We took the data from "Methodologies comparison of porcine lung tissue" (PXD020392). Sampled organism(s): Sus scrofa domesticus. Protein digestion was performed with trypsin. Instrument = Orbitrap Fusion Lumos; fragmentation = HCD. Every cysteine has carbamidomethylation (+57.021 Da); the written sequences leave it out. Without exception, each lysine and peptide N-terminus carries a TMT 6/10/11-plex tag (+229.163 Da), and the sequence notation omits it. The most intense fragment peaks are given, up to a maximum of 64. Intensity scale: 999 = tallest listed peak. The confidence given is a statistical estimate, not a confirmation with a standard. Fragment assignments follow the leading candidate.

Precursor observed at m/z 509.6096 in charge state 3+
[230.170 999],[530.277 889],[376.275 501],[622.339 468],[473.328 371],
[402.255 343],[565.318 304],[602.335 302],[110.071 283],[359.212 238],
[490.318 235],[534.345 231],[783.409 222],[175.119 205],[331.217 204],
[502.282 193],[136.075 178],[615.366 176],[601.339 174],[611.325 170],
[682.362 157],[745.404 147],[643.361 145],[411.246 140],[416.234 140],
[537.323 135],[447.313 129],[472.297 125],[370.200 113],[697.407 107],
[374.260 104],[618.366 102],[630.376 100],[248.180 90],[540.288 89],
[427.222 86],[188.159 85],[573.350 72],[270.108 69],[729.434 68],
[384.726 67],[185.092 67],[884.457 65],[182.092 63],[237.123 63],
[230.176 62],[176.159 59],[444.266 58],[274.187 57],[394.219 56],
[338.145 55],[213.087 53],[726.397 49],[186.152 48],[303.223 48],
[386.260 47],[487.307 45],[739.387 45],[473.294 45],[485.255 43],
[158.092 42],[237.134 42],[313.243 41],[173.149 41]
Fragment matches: 110.071 is imm(H) | 158.092 is y1-NH3+ | 175.119 is y1+ | 230.170 is cleaved tag | 274.187 is y2+ | 331.217 is a1+ | 338.145 is AEH internal | 359.212 is b1+ | 394.219 is y3-NH3+ | 411.246 is y3+ | 416.234 is b2+ | 502.282 is a3+ | 530.277 is b3+ | 540.288 is y4+ | 611.325 is y5+ | 615.366 is a4+ | 643.361 is b4+ | 682.362 is y6+ | 726.397 is b5-H2O+ | 783.409 is y7+ | 884.457 is y8+
Possible peptides: {"EGNITTAAEHVR": "99%"}
Modifications: only the fixed ones; Chemical formula: C61[13C]4H108N19[15N]O22; Theoretical neutral mass: 1525.8052 Da; Matched intensity: 45%; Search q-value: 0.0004; Residues the ladder does not order: none